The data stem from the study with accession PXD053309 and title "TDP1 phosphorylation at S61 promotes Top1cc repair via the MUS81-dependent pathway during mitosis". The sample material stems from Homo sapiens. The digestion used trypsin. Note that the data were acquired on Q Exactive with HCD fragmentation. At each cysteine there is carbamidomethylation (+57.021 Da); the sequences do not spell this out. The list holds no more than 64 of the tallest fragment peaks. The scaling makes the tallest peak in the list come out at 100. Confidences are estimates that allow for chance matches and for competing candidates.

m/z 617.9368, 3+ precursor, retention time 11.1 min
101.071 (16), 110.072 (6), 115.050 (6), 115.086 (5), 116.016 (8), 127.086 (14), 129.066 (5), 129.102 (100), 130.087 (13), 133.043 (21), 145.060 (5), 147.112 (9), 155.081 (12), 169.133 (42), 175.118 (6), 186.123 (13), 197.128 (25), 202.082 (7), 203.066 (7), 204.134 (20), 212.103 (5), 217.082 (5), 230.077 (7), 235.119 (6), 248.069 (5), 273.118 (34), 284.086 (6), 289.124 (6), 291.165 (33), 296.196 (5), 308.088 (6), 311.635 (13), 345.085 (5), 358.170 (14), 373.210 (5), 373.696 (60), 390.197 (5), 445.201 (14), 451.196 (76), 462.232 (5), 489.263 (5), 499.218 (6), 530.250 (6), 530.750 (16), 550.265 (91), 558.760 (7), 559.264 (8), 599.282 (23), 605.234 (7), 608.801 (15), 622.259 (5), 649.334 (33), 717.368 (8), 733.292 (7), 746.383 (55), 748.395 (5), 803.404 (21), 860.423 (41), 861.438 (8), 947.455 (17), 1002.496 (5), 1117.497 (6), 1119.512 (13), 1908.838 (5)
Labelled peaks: [(147.112, "y1"), (204.134, "y2"), (291.165, "y3"), (451.196, "y4"), (550.265, "y5"), (649.334, "y6"), (746.383, "y7"), (373.696, "y7 2+"), (803.404, "y8"), (860.423, "y9"), (947.455, "y10"), (1119.512, "y12"), (115.050, "b2"), (358.170, "b4"), (445.201, "b5"), (605.234, "b6"), (733.292, "b7"), (129.102, "y1-H2O"), (130.087, "y1-NH3"), (186.123, "y2-H2O"), (127.086, "int GP-CO"), (145.060, "int SG"), (155.081, "int GP"), (169.133, "int PV-CO"), (197.128, "int PV"), (202.082, "int SGG"), (203.066, "int DS"), (212.103, "int GGP"), (248.069, "int SC"), (296.196, "int PVV"), (101.071, "imm Q"), (133.043, "imm C(cam)")]
Candidate peptides:
1) GGKDSCQGDSGGPVVCSGK | 0.99
Mods: only the fixed ones
Formula: C71H118N24O30S2
Calculated mass: 1850.7887 Da
Mass error: -0.1 ppm
Bonds covered: 15 of 18
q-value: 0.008
From protein: Serine protease 1 (PRSS1, P00760)
Protein's organism: Bos taurus
Precursor neutral mass: 1850.789 Da
Cleavage: one end was not made by the enzyme
Order not fixed by the main ion series: K3-D4, G8-D9